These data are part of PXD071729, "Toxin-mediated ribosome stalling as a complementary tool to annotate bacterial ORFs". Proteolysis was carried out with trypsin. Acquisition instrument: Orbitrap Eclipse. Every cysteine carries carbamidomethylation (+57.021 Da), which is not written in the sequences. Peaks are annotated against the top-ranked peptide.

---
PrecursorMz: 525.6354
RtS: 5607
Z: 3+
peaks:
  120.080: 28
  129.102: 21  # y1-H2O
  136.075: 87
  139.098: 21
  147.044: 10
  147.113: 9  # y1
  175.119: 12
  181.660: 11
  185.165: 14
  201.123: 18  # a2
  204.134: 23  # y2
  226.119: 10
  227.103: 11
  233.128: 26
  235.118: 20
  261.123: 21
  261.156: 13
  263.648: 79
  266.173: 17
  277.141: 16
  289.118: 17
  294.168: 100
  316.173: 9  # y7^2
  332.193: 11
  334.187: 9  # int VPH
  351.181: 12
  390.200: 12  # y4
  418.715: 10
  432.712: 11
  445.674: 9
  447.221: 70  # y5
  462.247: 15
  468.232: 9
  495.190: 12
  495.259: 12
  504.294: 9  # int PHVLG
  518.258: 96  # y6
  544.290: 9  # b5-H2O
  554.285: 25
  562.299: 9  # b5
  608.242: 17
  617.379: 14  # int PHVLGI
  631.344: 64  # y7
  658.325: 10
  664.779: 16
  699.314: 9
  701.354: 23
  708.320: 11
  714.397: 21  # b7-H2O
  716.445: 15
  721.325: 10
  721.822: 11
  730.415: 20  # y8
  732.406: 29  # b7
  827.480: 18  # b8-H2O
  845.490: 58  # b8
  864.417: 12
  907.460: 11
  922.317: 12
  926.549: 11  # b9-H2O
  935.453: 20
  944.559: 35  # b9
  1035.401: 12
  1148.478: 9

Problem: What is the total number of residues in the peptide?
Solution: 16 residues.

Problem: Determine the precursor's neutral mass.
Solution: A neutral mass of 1573.884 Da follows from (m/z − 1.00728) × 3.

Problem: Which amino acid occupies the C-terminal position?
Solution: It is lysine (K).

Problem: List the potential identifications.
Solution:
1. EVPHVLGIVLAGGEGK (confidence 0.99)

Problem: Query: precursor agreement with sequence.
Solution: Theory gives m/z 525.6349; the error is then +1.0 ppm.